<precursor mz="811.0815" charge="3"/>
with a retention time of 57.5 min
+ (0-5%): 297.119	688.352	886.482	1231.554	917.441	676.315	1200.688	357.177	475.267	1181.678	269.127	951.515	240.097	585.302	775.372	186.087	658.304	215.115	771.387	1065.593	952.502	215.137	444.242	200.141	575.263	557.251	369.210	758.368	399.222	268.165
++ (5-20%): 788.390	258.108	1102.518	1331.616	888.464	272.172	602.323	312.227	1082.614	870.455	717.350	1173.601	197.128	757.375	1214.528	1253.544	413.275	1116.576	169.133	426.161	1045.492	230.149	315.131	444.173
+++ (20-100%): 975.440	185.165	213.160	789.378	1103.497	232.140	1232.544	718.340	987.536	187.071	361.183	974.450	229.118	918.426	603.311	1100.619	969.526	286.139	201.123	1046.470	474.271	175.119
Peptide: VIVTKDETTIVEGAGEADQ[Deamidated]IEGR (95%)
Modified residues: deamidation on Q19; Chemical formula: C102H171N27O41; Matched intensity: 80%; Backbone bonds with an ion: 18 of 22; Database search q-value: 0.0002; Measured neutral mass: 2430.223 Da; Residues whose order the peaks leave open: V1-I2, K5-T8
Peak identities: 975.440 [y9]; 185.165 [a2]; 213.160 [b2]; 789.378 [y7]; 1103.497 [y11]; 232.140 [y2]; 1232.544 [y12]; 718.340 [y6]; 987.536 [b9]; 187.071 [int(EG)]; 361.183 [y3]; 229.118 [int(VE)]; 918.426 [y8]; 603.311 [y5]; 1100.619 [b10]; 969.526 [b9-H2O]; 286.139 [int(VEG)]; 201.123 [int(VT)]; 1046.470 [y10]; 474.271 [y4]; 175.119 [y1]; 258.108 [int(EGA)]; 1331.616 [y13]; 312.227 [b3]; 1082.614 [b10-H2O]; 197.128 [int(TI-H2O)]; 1214.528 [y12-H2O]; 413.275 [b4]; 230.149 [int(TK)]; 315.131 [int(EGAG)]; 886.482 [b8]; 357.177 [int(VEGA)]; 1181.678 [b11-H2O]; 240.097 [int(EGA-H2O)]; 585.302 [y5-H2O]; 186.087 [int(GAG)]; 215.115 [y2-NH3]; 215.137 [int(TI)]; 444.242 [int(VTKD)]; 399.222 [int(IVEG)]

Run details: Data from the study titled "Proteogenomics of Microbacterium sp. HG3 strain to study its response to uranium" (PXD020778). Source organism: Microbacterium sp. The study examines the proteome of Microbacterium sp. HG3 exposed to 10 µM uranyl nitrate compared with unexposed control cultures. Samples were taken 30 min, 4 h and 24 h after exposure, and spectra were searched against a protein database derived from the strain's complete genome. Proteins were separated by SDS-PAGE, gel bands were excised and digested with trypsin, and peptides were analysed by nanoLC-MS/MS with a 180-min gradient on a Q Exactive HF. Recorded for this sample: strain: HG3. Peptides were produced with trypsin as the protease. Instrument for these spectra: Q Exactive HF.